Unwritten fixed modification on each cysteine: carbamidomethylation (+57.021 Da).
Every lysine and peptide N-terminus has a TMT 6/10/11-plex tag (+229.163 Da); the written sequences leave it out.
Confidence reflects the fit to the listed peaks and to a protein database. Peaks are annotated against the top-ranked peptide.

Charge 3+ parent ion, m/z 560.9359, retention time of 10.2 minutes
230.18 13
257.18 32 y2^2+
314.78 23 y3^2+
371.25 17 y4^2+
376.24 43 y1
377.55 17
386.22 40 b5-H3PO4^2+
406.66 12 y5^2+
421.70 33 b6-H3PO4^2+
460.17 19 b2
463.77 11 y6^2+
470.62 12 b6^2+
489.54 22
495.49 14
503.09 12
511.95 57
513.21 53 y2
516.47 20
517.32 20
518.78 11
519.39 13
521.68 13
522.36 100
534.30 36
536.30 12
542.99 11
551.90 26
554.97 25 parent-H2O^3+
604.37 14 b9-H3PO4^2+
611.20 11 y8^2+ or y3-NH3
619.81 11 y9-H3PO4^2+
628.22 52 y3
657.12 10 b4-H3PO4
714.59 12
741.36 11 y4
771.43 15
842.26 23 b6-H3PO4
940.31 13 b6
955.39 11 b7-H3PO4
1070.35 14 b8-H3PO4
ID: DDS[+79.9663]QNAIDHK - almost certain
Mods: phosphorylation on S3; Molecular formula: C61[13C]8H112N17[15N]2O27P; Theoretical neutral mass: 1679.7922 Da; Error: -3.7 ppm; Explained intensity: 54%; Cleavages seen: 7 of 9; Measured neutral mass: 1679.786 Da

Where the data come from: Derived from Homo sapiens. The sample: strain: HEK293T; material: cells; extract: phosphopeptide enrichment (Fe-NTA); fraction: 2. Enzymatic digestion was performed using trypsin. Fragment spectra were generated by CID and measured on Orbitrap Fusion Lumos. Fragment m/z values are accurate only to about 0.5.